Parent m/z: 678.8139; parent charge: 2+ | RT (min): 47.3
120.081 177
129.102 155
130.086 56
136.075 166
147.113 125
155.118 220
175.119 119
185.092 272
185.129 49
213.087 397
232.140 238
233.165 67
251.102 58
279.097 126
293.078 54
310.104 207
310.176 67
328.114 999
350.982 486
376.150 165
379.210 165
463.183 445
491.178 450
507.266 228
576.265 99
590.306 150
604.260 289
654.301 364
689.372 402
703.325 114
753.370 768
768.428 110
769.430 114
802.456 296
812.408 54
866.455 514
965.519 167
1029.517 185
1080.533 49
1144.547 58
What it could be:
#1 DPDYIVM(ox)QFGR | 0.99
Modified residues: oxidation on M7 | Elemental formula: C60H89N15O19S | Precursor error: -3.5 ppm | Explained intensity: 83% | Cleavages seen: 9 of 10 | Observed mass: 1355.613 Da | Order not shown by the fragments: D1-P2
Labelled peaks:
120.081 → immonium F
136.075 → immonium Y
175.119 → y1
185.092 → a2
213.087 → b2
232.140 → y2
251.102 → int. DY-CO
279.097 → int. DY
310.104 → b3-H2O
328.114 → b3
376.150 → int. PDY
379.210 → y3
463.183 → a4
491.178 → b4
507.266 → y4
576.265 → a5
590.306 → y5-CH4SO
604.260 → b5
654.301 → y5
689.372 → y6-CH4SO
703.325 → b6
753.370 → y6
802.456 → y7-CH4SO
866.455 → y7
965.519 → y8-CH4SO
1029.517 → y8
1144.547 → y9

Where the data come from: Species of origin: Homo sapiens. For these spectra the fragmentation method was HCD.